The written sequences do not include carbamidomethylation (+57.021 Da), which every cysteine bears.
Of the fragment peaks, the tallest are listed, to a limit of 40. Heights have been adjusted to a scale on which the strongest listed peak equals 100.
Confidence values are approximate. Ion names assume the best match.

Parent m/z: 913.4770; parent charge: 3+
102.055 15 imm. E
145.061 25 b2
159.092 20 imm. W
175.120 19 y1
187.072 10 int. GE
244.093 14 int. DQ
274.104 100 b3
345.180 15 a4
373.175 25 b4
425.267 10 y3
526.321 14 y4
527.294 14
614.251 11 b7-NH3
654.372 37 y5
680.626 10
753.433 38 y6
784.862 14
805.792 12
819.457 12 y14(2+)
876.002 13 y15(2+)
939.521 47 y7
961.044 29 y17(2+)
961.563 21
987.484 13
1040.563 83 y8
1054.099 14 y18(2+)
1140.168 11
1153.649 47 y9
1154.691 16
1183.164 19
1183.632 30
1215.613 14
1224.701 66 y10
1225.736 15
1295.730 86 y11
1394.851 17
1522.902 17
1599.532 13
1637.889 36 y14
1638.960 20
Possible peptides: {"SGEVSGNWGLLDQVAALTWVQTHIR with an M+1 precursor": "75%", "SGEVSGN(deam)WGLLDQVAALTWVQTHIR": "15%"}
The 1 Da shift has two readings: isotope or deamidation.
Taxon: Homo sapiens

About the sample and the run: The sample was sourced from Homo sapiens. Note that fragmentation was by HCD.